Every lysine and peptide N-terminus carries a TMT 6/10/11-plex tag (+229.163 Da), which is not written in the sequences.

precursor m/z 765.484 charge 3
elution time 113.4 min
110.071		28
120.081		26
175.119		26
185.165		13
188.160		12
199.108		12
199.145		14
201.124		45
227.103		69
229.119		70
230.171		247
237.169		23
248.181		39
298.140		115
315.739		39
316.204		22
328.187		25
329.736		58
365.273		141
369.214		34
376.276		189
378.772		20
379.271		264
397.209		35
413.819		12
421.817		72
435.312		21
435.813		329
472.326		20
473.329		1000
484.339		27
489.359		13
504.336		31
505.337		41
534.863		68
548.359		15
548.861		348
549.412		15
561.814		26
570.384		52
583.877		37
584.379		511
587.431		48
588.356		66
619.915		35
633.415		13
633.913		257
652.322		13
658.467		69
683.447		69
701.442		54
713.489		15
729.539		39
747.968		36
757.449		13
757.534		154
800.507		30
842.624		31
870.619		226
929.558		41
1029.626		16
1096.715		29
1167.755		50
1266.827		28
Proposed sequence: KAVIPEAVVEVLDPK
Certainty: 99%
Close rivals: -
Modifications: only the fixed ones | Chemical formula: C98[13C]12H187N20[15N]3O28 | Calculated monoisotopic mass: 2293.4230 Da | Bond coverage: 14 of 14 | Source protein: Protein arginine N-methyltransferase 3 (PRMT3, O60678) | Location: 396-410 | Precursor neutral mass: 2293.430 Da | Order not fixed by the main ion series: none
Annotated peaks: int(PE-CO) = 199.108 | int(VV) = 199.145 | int(VE-CO) = 201.124 | int(PE) = 227.103 | int(VE) = 229.119 | tag ion = 230.171 | y2²⁺ = 237.169 | int(PEA) = 298.140 | int(VVE) = 328.187 | b2²⁺ = 329.736 | y1 = 376.276 | b3²⁺ = 379.271 | int(PEAV) = 397.209 | b4²⁺ = 435.813 | y2 = 473.329 | b5²⁺ = 484.339 | b6²⁺ = 548.861 | b7²⁺ = 584.379 | b1 = 587.431 | y3 = 588.356 | b8²⁺ = 633.913 | b2 = 658.467 | b9²⁺ = 683.447 | y4 = 701.442 | a3 = 729.539 | b10²⁺ = 747.968 | b3 = 757.534 | y5 = 800.507 | a4 = 842.624 | b4 = 870.619 | y6 = 929.558 | b6 = 1096.715 | b7 = 1167.755 | b8 = 1266.827

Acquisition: The sample originates from Homo sapiens. Sample conditions: strain: HUDEP2; material: cells; mixed conditions: wild type and HBB knockout. Proteins were proteolysed with trypsin. Instrument and fragmentation method: LTQ Orbitrap, HCD.